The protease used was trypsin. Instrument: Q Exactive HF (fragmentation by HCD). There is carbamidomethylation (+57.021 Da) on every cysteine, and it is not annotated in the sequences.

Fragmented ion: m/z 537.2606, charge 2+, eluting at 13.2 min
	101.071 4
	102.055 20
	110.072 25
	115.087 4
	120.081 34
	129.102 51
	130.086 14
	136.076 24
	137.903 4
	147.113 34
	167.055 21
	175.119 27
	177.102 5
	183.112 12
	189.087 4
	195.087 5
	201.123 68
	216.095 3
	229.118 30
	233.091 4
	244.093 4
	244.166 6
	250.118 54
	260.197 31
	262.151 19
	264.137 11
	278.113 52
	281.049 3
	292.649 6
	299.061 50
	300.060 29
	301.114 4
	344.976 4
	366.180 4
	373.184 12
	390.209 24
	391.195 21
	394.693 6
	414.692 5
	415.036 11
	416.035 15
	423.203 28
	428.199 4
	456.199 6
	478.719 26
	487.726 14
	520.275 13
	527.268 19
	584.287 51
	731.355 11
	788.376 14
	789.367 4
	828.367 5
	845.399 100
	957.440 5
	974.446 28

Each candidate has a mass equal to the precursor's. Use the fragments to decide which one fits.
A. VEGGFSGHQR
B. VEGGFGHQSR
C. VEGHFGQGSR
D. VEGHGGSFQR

Answer: B

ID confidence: 99%
Matched peaks:
- 101.071: imm(Q)
- 102.055: imm(E)
- 110.072: imm(H)
- 120.081: imm(F)
- 175.119: y(1)
- 195.087: int(GH)
- 201.123: a(2)
- 229.118: b(2)
- 244.093: int(EGG)
- 262.151: y(2)
- 292.649: y(5)^2
- 366.180: y(6)^2
- 373.184: y(3)-17
- 390.209: y(3)
- 394.693: y(7)^2
- 414.692: y(8)-17^2
- 423.203: y(8)^2
- 478.719: y(9)-18^2
- 487.726: y(9)^2
- 527.268: y(4)
- 584.287: y(5)
- 731.355: y(6)
- 788.376: y(7)
- 828.367: y(8)-17
- 845.399: y(8)
- 974.446: y(9)